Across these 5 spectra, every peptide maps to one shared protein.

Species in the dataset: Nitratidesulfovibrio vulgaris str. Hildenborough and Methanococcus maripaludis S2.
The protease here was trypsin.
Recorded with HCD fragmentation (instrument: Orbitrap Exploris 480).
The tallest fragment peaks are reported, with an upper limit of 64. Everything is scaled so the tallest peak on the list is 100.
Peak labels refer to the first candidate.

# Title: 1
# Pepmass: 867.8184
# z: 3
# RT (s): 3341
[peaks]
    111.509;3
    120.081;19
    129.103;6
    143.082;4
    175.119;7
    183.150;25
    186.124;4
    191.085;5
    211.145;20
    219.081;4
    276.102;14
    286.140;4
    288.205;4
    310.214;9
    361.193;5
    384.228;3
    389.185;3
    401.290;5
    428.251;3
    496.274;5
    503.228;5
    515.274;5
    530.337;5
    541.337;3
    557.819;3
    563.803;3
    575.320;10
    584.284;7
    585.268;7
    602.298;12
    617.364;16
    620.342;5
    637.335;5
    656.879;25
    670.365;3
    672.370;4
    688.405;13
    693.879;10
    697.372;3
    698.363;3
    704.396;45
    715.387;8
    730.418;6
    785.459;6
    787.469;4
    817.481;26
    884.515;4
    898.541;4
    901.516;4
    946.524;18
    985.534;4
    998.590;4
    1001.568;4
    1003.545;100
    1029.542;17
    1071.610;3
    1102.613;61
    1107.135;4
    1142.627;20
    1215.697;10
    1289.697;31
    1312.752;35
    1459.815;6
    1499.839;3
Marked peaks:
  175.119 y1+
  288.205 y2+
  401.290 y3+
  617.364 y5+
  704.396 y6+
  817.481 y7+
  946.524 y8+
  1003.545 y9+
  1102.613 y10+
  1215.697 y11+
  1312.752 y12+
  656.879 y12++
  1459.815 y13+
  730.418 y13++
  1107.135 y20++
  219.081 b2+
  276.102 b3+
  389.185 b4+
  503.228 b5+
  602.298 b6+
  715.387 b7+
  1029.542 b10+
  515.274 b10++
  1142.627 b11+
  1289.697 b12+
  693.879 b13++
  1499.839 b14+
  985.534 y9-H2O+
  584.284 b6-H2O+
  585.268 b6-NH3+
  697.372 b7-H2O+
  698.363 b7-NH3+
  191.085 a2+
  361.193 a4+
  183.150 int. PI-CO
  186.124 int. GK
  211.145 int. PI
  286.140 int. VGE
  310.214 int. PIV
  384.228 int. GLNV
  428.251 int. IGKE
  120.081 Imm-F
Ranking:
* SMGLNVIGKEIFPIVGELSSEIIR (99%)

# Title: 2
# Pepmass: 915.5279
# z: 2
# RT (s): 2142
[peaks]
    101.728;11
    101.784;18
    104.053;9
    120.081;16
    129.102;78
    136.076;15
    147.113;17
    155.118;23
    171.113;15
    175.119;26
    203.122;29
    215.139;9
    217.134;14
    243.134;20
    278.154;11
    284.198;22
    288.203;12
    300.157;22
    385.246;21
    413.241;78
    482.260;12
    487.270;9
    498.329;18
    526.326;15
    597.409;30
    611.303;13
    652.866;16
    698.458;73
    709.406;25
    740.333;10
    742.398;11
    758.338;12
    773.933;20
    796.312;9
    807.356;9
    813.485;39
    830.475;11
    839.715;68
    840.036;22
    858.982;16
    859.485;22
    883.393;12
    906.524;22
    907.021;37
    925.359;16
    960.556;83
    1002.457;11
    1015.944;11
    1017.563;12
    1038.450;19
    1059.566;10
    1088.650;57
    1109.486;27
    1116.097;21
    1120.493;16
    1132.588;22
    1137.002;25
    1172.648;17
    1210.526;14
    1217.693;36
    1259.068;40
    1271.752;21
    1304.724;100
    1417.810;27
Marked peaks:
  175.119 y1+
  288.203 y2+
  597.409 y5+
  698.458 y6+
  813.485 y7+
  960.556 y8+
  1088.650 y9+
  1217.693 y10+
  1304.724 y11+
  652.866 y11++
  1417.810 y12+
  709.406 y12++
  773.933 y13++
  830.475 y14++
  858.982 y15++
  171.113 b2+
  284.198 b3+
  413.241 b4+
  526.326 b5+
  742.398 b7+
  1017.563 b9+
  1132.588 b10+
  385.246 a4+
  498.329 a5+
  906.524 precursor-H2O++
  215.139 int. LE-CO
  243.134 int. LE
  300.157 int. GLE
  120.081 Imm-F
  859.485 y15++ isotope
  907.021 precursor-H2O++ isotope
Ranking:
* LGLEISEKFDTPVILR (99%)

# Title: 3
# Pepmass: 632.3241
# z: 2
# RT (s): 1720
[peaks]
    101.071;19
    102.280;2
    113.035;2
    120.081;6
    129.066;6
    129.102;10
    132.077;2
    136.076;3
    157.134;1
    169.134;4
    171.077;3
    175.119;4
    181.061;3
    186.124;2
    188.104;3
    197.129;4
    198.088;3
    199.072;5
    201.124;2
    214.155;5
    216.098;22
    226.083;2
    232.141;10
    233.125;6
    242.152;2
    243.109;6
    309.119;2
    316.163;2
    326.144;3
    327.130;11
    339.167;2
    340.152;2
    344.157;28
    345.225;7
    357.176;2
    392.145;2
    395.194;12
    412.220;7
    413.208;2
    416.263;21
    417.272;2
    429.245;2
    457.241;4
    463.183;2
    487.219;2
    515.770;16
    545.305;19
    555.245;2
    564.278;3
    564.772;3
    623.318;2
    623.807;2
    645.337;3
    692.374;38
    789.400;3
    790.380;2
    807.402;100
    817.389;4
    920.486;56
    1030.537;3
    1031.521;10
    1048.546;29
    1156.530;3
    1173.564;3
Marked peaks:
  175.119 y1+
  232.141 y2+
  345.225 y3+
  416.263 y4+
  545.305 y5+
  692.374 y6+
  807.402 y7+
  920.486 y8+
  1048.546 y9+
  216.098 b2+
  344.157 b3+
  457.241 b4+
  790.380 y7-NH3+
  1030.537 y9-H2O+
  1031.521 y9-NH3+
  515.770 y9-H2O++
  198.088 b2-H2O+
  199.072 b2-NH3+
  326.144 b3-H2O+
  327.130 b3-NH3+
  555.245 b5-NH3+
  188.104 a2+
  316.163 a3+
  429.245 a4+
  623.318 precursor-H2O++
  623.807 precursor-NH3++
  214.155 int. QI-CO
  242.152 int. QI
  243.109 int. NQ
  357.176 int. QID
  392.145 int. DFE
  463.183 int. DFEA
  101.071 Imm-Q
  120.081 Imm-F
Ranking:
* TNQIDFEALGR (99%)

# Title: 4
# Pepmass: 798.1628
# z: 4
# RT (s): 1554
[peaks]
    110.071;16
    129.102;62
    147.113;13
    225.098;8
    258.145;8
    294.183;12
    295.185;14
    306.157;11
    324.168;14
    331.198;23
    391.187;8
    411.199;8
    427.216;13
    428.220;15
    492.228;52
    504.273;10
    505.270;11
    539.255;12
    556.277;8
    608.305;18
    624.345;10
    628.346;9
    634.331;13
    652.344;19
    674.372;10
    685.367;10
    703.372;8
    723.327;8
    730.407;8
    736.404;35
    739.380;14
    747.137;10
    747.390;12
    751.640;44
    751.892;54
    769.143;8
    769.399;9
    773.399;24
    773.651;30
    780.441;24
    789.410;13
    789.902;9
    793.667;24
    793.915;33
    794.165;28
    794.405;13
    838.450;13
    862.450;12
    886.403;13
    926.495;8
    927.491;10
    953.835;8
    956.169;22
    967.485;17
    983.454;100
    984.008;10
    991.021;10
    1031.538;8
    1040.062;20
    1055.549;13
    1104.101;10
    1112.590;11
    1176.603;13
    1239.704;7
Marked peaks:
  147.113 y1+
  331.198 y3+
  608.305 y5+
  723.327 y6+
  886.403 y7+
  983.454 y8+
  492.228 y8++
  556.277 y9++
  926.495 y15++
  991.021 y16++
  1055.549 y17++
  1176.603 y19++
  956.169 y24+++
  751.640 y25++++
  773.399 y26++++
  324.168 b3+
  411.199 b4+
  539.255 b5+
  739.380 b7+
  838.450 b8+
  967.485 b9+
  862.450 b15++
  1040.062 b18++
  1104.101 b19++
  736.404 b19+++
  129.102 y1-H2O+
  428.220 y4-NH3+
  789.410 y13-NH3++
  306.157 b3-H2O+
  1031.538 b18-NH3++
  793.667 precursor-H2O++++
  793.915 precursor-NH3++++
  225.098 int. SH
  258.145 int. EK
  110.071 Imm-H
  751.892 y25++++ isotope
  773.651 y26++++ isotope
  794.165 precursor-NH3++++ isotope
Ranking:
* VSHSQSLVELEEKEKIELKPYDYNPSK (98%)

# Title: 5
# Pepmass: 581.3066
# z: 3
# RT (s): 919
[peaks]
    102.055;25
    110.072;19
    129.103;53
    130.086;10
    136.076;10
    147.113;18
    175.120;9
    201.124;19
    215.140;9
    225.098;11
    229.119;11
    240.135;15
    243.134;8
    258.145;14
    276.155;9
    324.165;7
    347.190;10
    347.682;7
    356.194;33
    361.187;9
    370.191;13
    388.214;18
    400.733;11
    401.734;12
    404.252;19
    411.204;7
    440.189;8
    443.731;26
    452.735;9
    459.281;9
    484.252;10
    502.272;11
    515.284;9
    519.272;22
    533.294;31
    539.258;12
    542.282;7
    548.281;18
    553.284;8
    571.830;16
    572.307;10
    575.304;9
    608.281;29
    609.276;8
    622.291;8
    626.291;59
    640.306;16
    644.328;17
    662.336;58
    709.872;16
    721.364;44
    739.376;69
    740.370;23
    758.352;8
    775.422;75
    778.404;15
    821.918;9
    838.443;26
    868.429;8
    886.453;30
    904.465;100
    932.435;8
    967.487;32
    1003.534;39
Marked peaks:
  147.113 y1+
  276.155 y2+
  404.252 y3+
  533.294 y4+
  662.336 y5+
  775.422 y6+
  388.214 y6++
  904.465 y7+
  452.735 y7++
  1003.534 y8+
  502.272 y8++
  709.872 y12++
  778.404 y13++
  519.272 y13+++
  821.918 y14++
  548.281 y14+++
  324.165 b3+
  411.204 b4+
  539.258 b5+
  626.291 b6+
  739.376 b7+
  370.191 b7++
  838.443 b8+
  967.487 b9+
  484.252 b9++
  129.103 y1-H2O+
  130.086 y1-NH3+
  258.145 y2-H2O+
  515.284 y4-H2O+
  644.328 y5-H2O+
  886.453 y7-H2O+
  443.731 y7-H2O++
  608.281 b6-H2O+
  721.364 b7-H2O+
  361.187 b7-H2O++
  575.304 precursor-H2O+++
  201.124 int. SL
  215.140 int. EL-CO
  225.098 int. SH
  229.119 int. VE
  243.134 int. EL
  440.189 int. SHSQ
  102.055 Imm-E
  110.072 Imm-H
Ranking:
* VSHSQSLVELEEKEK (99%)

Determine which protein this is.
Indolepyruvate oxidoreductase subunit IorA (iorA2, Q6LZB6, Methanococcus maripaludis).

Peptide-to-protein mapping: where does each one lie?
LGLEISEKFDTPVILR (142-157), VSHSQSLVELEEKEK (162-176), VSHSQSLVELEEKEKIELKPYDYNPSK (162-188), SMGLNVIGKEIFPIVGELSSEIIR (290-313), TNQIDFEALGR (460-470).

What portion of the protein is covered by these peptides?
Sequence coverage: 78/578 residues, 13%.